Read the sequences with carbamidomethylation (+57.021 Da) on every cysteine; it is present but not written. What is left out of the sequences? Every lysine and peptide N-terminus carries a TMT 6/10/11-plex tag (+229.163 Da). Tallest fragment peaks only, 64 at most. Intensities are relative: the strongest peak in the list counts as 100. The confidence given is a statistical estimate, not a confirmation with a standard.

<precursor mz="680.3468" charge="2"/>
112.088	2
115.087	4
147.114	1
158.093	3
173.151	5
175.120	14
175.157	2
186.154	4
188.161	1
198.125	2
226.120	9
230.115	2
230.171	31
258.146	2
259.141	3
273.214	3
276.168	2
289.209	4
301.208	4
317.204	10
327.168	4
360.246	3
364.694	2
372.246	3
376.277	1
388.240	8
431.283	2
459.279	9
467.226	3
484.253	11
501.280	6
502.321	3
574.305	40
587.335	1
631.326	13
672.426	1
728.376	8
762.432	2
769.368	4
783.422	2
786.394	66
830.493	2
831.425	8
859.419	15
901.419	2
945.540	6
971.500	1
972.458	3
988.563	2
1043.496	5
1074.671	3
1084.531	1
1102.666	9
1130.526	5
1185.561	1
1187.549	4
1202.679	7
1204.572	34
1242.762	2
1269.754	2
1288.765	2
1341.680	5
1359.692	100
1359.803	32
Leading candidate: SAADGPMPQTR (firm)
Mods: only the fixed ones | Share of listed intensity explained: 71% | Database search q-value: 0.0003 | Protein: Elongation factor Tu (tuf1, Q0K5Z9) | Measured neutral mass: 1358.679 Da | Order taken from the database: P8-Q9
Peak labels:
1359.692	precursor
786.394	y7
574.305	b4
230.171	tag ion
859.419	b7
175.120	y1
631.326	b5
484.253	y4-NH3
317.204	b1
226.120	internal PQ
459.279	b3
728.376	b6
831.425	a7
388.240	b2
501.280	y4
1043.496	y10
289.209	a1
769.368	y7-NH3
327.168	internal PQT
360.246	a2
972.458	y9
158.093	y1-NH3
259.141	y2-NH3
112.088	Imm-R-NH3
198.125	internal PQ-CO
901.419	y8
431.283	a3
230.115	internal QT
276.168	y2
1084.531	b9

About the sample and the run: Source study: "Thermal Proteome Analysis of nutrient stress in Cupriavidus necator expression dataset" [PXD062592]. Material from Cupriavidus necator H16 was analysed. Conditions of this sample: strain: H16; material: cells. The protease used was trypsin. Mass spectrometer: Q Exactive. Peaks come from MaxQuant's processed lists, in which most multiply charged fragments are given as 1+.